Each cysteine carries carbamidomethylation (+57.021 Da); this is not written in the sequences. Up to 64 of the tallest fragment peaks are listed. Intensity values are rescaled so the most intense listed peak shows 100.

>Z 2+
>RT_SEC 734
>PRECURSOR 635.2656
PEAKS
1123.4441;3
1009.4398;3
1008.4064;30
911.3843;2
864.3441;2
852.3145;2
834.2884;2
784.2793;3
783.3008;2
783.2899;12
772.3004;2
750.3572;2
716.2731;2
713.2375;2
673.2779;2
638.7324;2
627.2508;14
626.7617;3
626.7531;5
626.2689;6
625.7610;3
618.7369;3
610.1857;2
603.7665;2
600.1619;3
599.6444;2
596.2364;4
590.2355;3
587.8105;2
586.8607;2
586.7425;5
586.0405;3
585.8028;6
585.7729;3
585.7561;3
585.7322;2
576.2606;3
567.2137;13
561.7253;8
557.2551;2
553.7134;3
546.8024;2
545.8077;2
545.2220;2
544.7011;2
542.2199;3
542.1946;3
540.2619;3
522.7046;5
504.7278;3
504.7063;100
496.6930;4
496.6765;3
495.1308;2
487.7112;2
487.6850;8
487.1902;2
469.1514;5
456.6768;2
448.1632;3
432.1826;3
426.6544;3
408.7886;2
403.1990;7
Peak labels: y3 403.20 | y4 540.26 | y5 783.29 | y7 1008.41 | y7^2 504.71 | y8^2 561.73 | b5-17 713.24 | parent-17^2 626.75 | internal-PQY[+79.9663]HNN 834.29
Assignment: FNPQY[+79.9663]HNNR [0.99]
PTMs: phosphorylation on Y5
Theoretical neutral mass: 1268.5088 Da
Precursor mass error: +6.2 ppm
Cleavages seen: 5 of 8
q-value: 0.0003
Protein match: SPATS2-like protein (SPATS2L, Q9NUQ6)
Taxon: Homo sapiens
Neutral mass: 1268.517 Da

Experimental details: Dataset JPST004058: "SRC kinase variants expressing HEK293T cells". Organism of origin: Homo sapiens. Recorded for this sample: strain: HEK293T; material: cell lysate; extract: TiO2 phosphopeptide enrichment. Protease used: trypsin.